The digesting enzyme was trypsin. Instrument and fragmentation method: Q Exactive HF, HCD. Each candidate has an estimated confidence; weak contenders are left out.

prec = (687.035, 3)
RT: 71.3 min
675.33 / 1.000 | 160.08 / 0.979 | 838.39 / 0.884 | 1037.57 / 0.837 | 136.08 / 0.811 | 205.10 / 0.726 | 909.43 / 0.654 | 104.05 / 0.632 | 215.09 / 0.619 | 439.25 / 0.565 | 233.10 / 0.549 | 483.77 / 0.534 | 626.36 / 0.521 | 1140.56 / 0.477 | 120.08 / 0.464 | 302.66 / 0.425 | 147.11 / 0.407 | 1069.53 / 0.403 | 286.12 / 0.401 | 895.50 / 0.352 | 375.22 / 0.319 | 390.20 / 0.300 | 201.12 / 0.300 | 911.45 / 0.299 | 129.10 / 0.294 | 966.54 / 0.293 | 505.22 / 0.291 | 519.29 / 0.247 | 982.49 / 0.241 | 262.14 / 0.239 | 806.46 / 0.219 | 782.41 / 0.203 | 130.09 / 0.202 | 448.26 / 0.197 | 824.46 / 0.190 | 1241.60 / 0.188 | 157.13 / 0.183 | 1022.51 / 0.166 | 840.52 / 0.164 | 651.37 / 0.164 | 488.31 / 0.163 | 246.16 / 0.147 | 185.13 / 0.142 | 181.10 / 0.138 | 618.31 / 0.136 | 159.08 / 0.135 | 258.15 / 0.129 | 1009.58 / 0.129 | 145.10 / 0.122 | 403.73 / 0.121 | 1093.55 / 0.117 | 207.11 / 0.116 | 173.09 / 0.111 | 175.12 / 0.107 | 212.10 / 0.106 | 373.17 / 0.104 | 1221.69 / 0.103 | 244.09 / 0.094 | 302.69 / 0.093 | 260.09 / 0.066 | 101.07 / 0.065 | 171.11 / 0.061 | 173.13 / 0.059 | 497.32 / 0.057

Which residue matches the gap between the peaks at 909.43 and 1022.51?
gap=113.08; residue=leucine or isoleucine (L/I); residue mass=113.08

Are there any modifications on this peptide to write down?
No modification to report.

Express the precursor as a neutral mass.
2058.083 Da = 3 × (m/z − 1.00728).

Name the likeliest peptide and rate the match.
RIINEPTAAALAYGLDNEK, 0.99

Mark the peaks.
ion	m/z
y1	147.11
y3	390.20
y4	505.22
y5	618.31
y6	675.33
y7	838.39
y8	909.43
y9	1022.51
y10	1093.55
b4	497.32
b5	626.36
b7	824.46
b8	895.50
b8(2+)	448.26
b9	966.54
b9(2+)	483.77
b10	1037.57
b10(2+)	519.29
b12	1221.69
y1-H2O	129.10
y1-NH3	130.09
y2-H2O	258.15
y3-NH3	373.17
b7-H2O	806.46
b7-H2O(2+)	403.73
b8-H2O(2+)	439.25
a10	1009.58
int TA-CO	145.10
int AL-CO	157.13
int GL	171.11
int TA	173.09
int AL	185.13
int NE	244.09
imm Y	136.08

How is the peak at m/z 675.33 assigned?
The identity of the m/z 675.33 peak is y6: the last 6 residues (GLDNEK), charge 1+.